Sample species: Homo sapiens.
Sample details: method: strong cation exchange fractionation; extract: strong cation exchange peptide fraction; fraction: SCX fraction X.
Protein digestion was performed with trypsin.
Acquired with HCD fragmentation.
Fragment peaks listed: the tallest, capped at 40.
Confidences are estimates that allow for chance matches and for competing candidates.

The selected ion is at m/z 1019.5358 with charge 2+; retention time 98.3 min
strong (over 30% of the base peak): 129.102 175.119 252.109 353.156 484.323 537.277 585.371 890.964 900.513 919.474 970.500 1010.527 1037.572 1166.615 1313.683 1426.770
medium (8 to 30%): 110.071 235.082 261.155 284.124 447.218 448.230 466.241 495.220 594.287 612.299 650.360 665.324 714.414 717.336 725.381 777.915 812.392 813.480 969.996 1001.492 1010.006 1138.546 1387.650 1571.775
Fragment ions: 110.07 is immonium H, 175.12 is y1, 284.12 is int. GPE, 484.32 is y4, 585.37 is y5, 594.29 is b7-H2O, 612.30 is b7, 714.41 is y6, 725.38 is b8, 777.92 is y14++, 813.48 is y7, 890.96 is y16++, 900.51 is y8, 919.47 is y17++, 970.00 is y18++, 970.50 is y18++ isotope, 1001.49 is b10, 1010.53 is prec-H2O++, 1037.57 is y9, 1138.55 is b11, 1166.62 is y10, 1313.68 is y11, 1426.77 is y12
Putative peptide: VTGPEGALFEHSVETPLVR
Confidence: secure
Modifications: none; Molecular formula: C91H144N24O29; Precursor error: +1.9 ppm; Intensity explained: 69%; Precursor neutral mass: 2037.057 Da; Order taken from the database: P4-E5, G6-A7, P16-V18